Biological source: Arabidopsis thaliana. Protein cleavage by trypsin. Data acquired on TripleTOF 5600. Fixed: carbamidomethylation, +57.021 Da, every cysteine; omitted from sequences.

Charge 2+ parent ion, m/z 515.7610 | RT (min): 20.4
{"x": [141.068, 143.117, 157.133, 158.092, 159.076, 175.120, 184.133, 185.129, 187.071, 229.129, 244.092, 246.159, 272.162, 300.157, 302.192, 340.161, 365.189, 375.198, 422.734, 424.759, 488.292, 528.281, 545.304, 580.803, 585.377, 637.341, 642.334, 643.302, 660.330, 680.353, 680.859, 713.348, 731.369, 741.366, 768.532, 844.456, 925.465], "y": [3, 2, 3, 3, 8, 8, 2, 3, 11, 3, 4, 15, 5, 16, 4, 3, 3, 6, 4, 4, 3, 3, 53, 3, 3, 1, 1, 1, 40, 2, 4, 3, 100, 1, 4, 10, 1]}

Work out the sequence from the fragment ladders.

The 2+ precursor ion, m/z 515.7610, has neutral mass 1029.507 Da.

y-ion series, C-terminus onward, starting at 19.018 (water plus a proton):
y1 175.120: +156.102 = R
y2 246.159: +71.039 = A
y3 375.198: +129.039 = E
y4 488.292: +113.094 = L/I
y5 545.304: +57.012 = G
y6 660.330: +115.026 = D
y7 731.369: +71.039 = A
y8 844.456: +113.087 = L/I
End of the y ladder to MH+: 186.06 = possibly A + D, or E + G

b-ion ladder, read starting at the N-terminus, from a single proton (1.007):
b? 187.071: +186.064 = possibly W, or A + D, or E + G
b? 300.157: +113.086 = L/I

That gives [gap 186.064]LADGLEAR; these steps do not settle the rest. L is written for L/I.

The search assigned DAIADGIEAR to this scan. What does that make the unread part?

DA weighs 186.064, for the gap of 186.064.
The peptide's calculated mass is 1029.509 Da.

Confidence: 99%
Annotation:
- 175.120: y1
- 246.159: y2
- 375.198: y3
- 488.292: y4
- 545.304: y5
- 660.330: y6
- 731.369: y7
- 844.456: y8
- 422.734: y8(2+)
- 187.071: b2
- 300.157: b3
- 158.092: y1-NH3
- 229.129: y2-NH3
- 528.281: y5-NH3
- 643.302: y6-NH3
- 713.348: y7-H2O
- 159.076: a2
- 272.162: a3
- 157.133: internal-AI-CO
- 185.129: internal-AI
- 244.092: internal-ADG